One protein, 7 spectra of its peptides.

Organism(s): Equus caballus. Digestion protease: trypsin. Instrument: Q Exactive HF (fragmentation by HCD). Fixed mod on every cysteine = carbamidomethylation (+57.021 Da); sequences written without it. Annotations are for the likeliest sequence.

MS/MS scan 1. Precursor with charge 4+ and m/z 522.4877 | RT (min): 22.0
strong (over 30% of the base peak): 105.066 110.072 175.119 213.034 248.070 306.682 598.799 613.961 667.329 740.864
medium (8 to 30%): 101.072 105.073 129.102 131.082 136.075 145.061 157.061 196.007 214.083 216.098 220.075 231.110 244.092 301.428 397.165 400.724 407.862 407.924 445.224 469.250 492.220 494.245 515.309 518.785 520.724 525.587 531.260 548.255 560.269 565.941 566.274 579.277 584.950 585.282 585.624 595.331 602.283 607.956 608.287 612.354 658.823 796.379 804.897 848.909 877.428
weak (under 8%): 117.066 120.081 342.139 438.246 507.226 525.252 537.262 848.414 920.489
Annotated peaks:
175.119: y1 +R
515.309: y4 +PSR
612.354: y5 +P
306.682: y5^2+
400.724: y7^2+ +ST
469.250: y8^2+ +H
518.785: y9^2+ +V
598.799: y10^2+ +C
667.329: y11^2+ +H
445.224: y11^3+
740.864: y12^2+ +F
494.245: y12^3+
804.897: y13^2+ +Q
848.414: y14^2+ +S
565.941: y14^3+
584.950: y15^3+ +G
613.961: y16^3+ +S
248.070: b2 +SC
595.331: y5-NH3
658.823: y11-NH3^2+
796.379: y13-NH3^2+
220.075: a2
117.066: internal SG-CO
145.061: internal SG
216.098: internal SQ
397.165: internal HCV
438.246: internal PPSR
101.072: immonium Q
110.072: immonium H
120.081: immonium F
566.274: y14^3+ 13C
585.282: y15^3+ 13C
848.909: y14^2+ 13C
Possible identities:
- SCSGSQFHCVHSTPPSRR	secure

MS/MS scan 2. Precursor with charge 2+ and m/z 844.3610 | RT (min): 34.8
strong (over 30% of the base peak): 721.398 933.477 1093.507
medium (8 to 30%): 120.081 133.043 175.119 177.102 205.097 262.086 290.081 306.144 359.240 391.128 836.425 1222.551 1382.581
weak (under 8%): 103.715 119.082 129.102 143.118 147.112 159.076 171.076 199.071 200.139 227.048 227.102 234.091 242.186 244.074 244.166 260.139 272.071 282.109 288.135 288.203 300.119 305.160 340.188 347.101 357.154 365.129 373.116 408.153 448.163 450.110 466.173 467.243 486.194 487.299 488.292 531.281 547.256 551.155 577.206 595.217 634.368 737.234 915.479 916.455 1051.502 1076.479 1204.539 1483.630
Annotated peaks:
175.119: y1 +R
288.203: y2 +L
359.240: y3 +A
487.299: y4 +Q
634.368: y5 +F
721.398: y6 +S
836.425: y7 +D
933.477: y8 +P
467.243: y8^2+
1093.507: y9 +C
547.256: y9^2+
1222.551: y10 +E
1382.581: y11 +C
1483.630: y12 +T
205.097: b2 +GF
306.144: b3 +T
466.173: b4 +C
595.217: b5 +E
916.455: y8-NH3
1076.479: y9-NH3
1204.539: y10-H2O
288.135: b3-H2O
448.163: b4-H2O
577.206: b5-H2O
737.234: b6-H2O
177.102: a2
234.091: internal TC-CO
244.074: internal TC-H2O
262.086: internal TC
272.071: internal CE-H2O
282.109: internal PDS-H2O
290.081: internal CE
300.119: internal PDS
373.116: internal CPD
391.128: internal TCE
450.110: internal CEC
551.155: internal TCEC
120.081: immonium F
133.043: immonium C(cam)
Possible identities:
- GFTCECPDSFQALR	secure

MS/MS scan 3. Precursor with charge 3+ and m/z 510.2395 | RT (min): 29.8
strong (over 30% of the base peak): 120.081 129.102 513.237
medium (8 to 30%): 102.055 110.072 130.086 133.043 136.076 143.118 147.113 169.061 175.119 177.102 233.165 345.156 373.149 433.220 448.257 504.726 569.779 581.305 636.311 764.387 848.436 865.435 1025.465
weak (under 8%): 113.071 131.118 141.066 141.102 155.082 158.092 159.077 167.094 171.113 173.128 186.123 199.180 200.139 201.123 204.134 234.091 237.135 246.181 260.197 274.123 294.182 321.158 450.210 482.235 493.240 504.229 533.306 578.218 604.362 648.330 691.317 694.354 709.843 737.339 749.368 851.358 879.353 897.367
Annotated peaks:
147.113: y1 +K
294.182: y2 +F
448.257: y4 +PG
604.362: y5 +R
764.387: y6 +C
865.435: y7 +T
433.220: y7^2+
1025.465: y8 +C
513.237: y8^2+
569.779: y9^2+ +I
129.102: y1-H2O
130.086: y1-NH3
504.726: y8-NH3^2+
169.061: b2-H2O
373.149: b4-H2O
102.055: a1
159.077: a2
155.082: internal PG
274.123: internal IC
578.218: internal CTCR
120.081: immonium F
133.043: immonium C(cam)
Possible identities:
- EGGFICTCRPGFK	secure

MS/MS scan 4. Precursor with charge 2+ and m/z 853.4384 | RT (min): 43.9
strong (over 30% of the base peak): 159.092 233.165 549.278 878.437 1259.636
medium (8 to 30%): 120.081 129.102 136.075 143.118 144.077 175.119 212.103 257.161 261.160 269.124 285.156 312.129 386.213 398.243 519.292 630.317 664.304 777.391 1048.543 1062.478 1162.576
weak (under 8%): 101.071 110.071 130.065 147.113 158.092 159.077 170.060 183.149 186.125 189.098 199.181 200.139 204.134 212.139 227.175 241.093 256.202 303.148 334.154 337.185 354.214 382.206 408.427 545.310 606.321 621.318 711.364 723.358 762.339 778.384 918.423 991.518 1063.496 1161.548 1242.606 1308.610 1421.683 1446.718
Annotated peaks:
175.119: y1 +R
386.213: y3 +PN
549.278: y4 +Y
664.304: y5 +D
777.391: y6 +I
878.437: y7 +T
991.518: y8 +L
1048.543: y9 +G
1162.576: y10 +N
1259.636: y11 +P
630.317: y11^2+
723.358: y12^2+ +W
261.160: b2 +IF
158.092: y1-NH3
1242.606: y11-NH3
621.318: y11-H2O^2+
233.165: a2
212.103: internal PN
269.124: internal PNG
285.156: internal NGL
334.154: internal FW
382.206: internal PNGL
120.081: immonium F
136.075: immonium Y
159.092: immonium W
Possible identities:
- IFWPNGLTIDYPNR	secure

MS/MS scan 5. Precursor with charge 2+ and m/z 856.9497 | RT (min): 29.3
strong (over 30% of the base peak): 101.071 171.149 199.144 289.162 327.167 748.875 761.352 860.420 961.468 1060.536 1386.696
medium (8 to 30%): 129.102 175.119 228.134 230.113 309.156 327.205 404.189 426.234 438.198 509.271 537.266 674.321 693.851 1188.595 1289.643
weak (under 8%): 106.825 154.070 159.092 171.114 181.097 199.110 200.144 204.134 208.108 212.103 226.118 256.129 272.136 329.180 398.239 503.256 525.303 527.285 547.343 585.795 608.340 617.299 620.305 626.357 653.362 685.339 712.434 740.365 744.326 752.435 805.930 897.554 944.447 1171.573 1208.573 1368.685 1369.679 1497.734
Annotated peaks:
175.119: y1 +R
289.162: y2 +N
404.189: y3 +D
503.256: y4 +V
617.299: y5 +N
674.321: y6 +G
761.352: y7 +S
860.420: y8 +V
961.468: y9 +T
1060.536: y10 +V
1188.595: y11 +Q
1289.643: y12 +T
1386.696: y13 +P
693.851: y13^2+
199.144: b2 +VV
327.205: b3 +Q
525.303: b5 +PT
653.362: b6 +Q
752.435: b7 +V
272.136: y2-NH3
744.326: y7-NH3
944.447: y9-NH3
1171.573: y11-NH3
585.795: y11-H2O^2+
1368.685: y13-H2O
1369.679: y13-NH3
685.339: y13-NH3^2+
1497.734: y14-NH3
748.875: y14-H2O^2+
171.149: a2
212.103: internal TQ-H2O
226.118: internal QP
228.134: internal VQ
230.113: internal TQ
309.156: internal QPT-H2O
327.167: internal QPT
329.180: internal TQV
426.234: internal VQPT
527.285: internal PTQVT
101.071: immonium Q
Possible identities:
- VVQPTQVTVSGNVDNR	secure

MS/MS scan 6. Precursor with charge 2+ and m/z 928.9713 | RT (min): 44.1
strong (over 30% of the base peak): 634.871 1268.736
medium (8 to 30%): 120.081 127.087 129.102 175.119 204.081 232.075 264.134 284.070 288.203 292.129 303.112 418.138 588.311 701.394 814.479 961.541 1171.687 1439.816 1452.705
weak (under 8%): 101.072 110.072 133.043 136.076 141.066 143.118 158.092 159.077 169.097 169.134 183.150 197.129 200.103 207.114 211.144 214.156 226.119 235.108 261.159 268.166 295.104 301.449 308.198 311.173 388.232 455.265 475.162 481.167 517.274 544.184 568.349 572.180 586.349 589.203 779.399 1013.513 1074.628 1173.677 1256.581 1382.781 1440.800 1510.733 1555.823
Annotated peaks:
175.119: y1 +R
388.232: y3 +NV
517.274: y4 +E
588.311: y5 +A
701.394: y6 +L
814.479: y7 +L
961.541: y8 +F
1074.628: y9 +L
1171.687: y10 +P
586.349: y10^2+
1268.736: y11 +P
634.871: y11^2+
1382.781: y12 +N
232.075: b2 +CA
303.112: b3 +A
418.138: b4 +D
475.162: b5 +G
589.203: b6 +N
158.092: y1-NH3
572.180: b6-NH3
133.043: a1
204.081: a2
183.150: internal PL-CO
211.144: internal PL
261.159: internal LF
308.198: internal PPL
455.265: internal PPLF
568.349: internal PPLFL
120.081: immonium F
Possible identities:
- CAADGNPPLFLLAENVR	secure

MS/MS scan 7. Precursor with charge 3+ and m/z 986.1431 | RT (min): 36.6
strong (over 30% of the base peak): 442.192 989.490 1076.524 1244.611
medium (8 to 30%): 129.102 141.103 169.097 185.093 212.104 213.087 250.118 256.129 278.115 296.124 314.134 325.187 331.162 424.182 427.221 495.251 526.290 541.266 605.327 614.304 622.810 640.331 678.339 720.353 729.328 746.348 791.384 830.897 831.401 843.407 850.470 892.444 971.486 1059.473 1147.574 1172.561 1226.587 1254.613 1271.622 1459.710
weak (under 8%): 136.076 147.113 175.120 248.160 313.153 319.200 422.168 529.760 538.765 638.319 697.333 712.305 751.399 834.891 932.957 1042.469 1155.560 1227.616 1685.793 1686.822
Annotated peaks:
147.113: y1 +K
248.160: y2 +T
319.200: y3 +A
605.327: y6 +GTQ
720.353: y7 +D
791.384: y8 +A
892.444: y9 +T
989.490: y10 +P
495.251: y10^2+
1076.524: y11 +S
538.765: y11^2+
1147.574: y12 +A
1244.611: y13 +P
622.810: y13^2+
1685.793: y17
278.115: b2 +NY
422.168: b4 +GS
746.348: b7 +PIN
843.407: b8 +P
1059.473: b10 +SE
1172.561: b11 +I
1271.622: b12 +V
129.102: y1-H2O
971.486: y10-H2O
529.760: y11-H2O^2+
1226.587: y13-H2O
834.891: y17-NH3^2+
614.304: b6-H2O
729.328: b7-NH3
1254.613: b12-NH3
250.118: a2
141.103: internal PA-CO
169.097: internal PA
185.093: internal SP
212.104: internal NP
213.087: internal PD
256.129: internal PAS
296.124: internal PSE-H2O
314.134: internal PSE
325.187: internal PIN
427.221: internal PSEI
442.192: internal PDTQ
526.290: internal PSEIV
638.319: internal PINPSE
136.076: immonium Y
Possible identities:
- NYGSPINPSEIVPDTQPASPTADGTQATK	secure

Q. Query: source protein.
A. Low-density lipoprotein receptor-related protein 2 (LRP2, F6ZGI6).